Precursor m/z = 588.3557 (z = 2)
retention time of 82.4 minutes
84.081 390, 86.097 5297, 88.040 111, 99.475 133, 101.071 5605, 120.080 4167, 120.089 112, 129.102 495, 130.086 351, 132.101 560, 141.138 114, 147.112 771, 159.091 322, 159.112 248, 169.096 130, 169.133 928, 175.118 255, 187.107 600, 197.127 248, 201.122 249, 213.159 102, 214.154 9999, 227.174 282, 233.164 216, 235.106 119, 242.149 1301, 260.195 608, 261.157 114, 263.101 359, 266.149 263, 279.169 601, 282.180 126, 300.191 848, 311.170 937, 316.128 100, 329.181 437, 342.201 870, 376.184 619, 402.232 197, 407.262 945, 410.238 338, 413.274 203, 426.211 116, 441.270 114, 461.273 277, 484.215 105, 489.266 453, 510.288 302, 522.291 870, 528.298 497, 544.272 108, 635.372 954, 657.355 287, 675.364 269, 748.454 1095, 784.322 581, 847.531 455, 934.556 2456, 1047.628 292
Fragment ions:
147.112	y1
260.195	y2
407.262	y3
522.291	y4
635.372	y5
748.454	y6
847.531	y7
934.556	y8
1047.628	y9
242.149	b2
329.181	b3
129.102	y1-H2O
130.086	y1-NH3
311.170	b3-H2O
410.238	b4-H2O
101.071	a1
214.154	a2
159.112	int SV-CO
169.096	int SV-H2O
187.107	int SV
201.122	int LS
213.159	int VL
227.174	int LL
233.164	int FL-CO
235.106	int DF-CO
261.157	int FL
263.101	int DF
282.180	int LSV-H2O
300.191	int LSV
342.201	int LLD
376.184	int LDF
413.274	int LSVL
441.270	int VLLD
489.266	int LLDF
84.081	imm K-NH3
86.097	imm L/I
88.040	imm D
120.080	imm F
Best hit: [+57.0215]-ALSVLLDFLK (85%)
Formula: C56H94N12O15 | Bonds covered: 9 of 9 | From protein: 40S ribosomal protein S12 (PTTT1_LOCUS1961, A0A8J9SUL4) | Residues: 99-108 | Species: Phaeodactylum tricornutum | Neutral mass: 1174.697 Da | Residues whose order the peaks leave open: none

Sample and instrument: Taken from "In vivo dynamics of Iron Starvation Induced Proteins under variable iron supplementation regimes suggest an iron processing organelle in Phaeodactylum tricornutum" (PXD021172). This sample is of Phaeodactylum tricornutum origin. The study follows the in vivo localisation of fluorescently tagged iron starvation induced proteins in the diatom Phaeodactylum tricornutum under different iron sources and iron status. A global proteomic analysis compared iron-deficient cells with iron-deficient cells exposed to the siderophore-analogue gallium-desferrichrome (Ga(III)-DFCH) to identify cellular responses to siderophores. Experimental condition: material: cells. Protein digestion was performed with trypsin. Data acquired on Q Exactive Plus.